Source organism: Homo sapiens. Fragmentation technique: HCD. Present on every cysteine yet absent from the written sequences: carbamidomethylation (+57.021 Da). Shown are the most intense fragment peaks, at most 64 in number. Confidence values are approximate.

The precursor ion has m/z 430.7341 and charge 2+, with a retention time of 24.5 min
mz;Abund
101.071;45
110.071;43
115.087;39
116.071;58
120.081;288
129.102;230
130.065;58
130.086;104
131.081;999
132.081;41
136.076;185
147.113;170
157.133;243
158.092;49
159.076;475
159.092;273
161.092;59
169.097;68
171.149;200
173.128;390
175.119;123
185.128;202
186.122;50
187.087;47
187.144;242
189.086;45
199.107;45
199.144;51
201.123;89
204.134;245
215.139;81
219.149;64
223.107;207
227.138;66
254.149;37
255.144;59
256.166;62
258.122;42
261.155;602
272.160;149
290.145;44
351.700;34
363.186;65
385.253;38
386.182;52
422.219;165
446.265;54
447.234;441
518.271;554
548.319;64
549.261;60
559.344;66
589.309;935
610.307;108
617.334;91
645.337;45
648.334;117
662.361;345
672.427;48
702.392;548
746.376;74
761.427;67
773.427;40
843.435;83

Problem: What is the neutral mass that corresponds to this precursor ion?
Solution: In daltons, 859.454, from (m/z − 1.00728) × 2.

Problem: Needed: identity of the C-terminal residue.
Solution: Lysine, K.

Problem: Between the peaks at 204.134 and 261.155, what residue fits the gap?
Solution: The two peaks differ by 57.021; this matches glycine (G), residue mass 57.021.

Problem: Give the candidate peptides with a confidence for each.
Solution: {"SALAAWGGK": 0.99}

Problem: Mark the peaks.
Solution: y1 (147.113), y2 (204.134), y3 (261.155), y4 (447.234), y5 (518.271), y6 (589.309), y7 (702.392), y7²⁺ (351.700), y8 (773.427), b2 (159.076), b3 (272.160), y1-H2O (129.102), y1-NH3 (130.086), y2-H2O (186.122), b3-H2O (254.149), a2 (131.081), parent-NH3²⁺ (422.219), int AL-CO (157.133), int AL (185.128), int ALA (256.166), int AW (258.122), int AAWG (386.182), imm W (159.092)

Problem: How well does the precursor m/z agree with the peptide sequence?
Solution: Calculated m/z: 430.7349; error: -1.8 ppm.

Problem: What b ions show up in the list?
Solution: b2 and b3.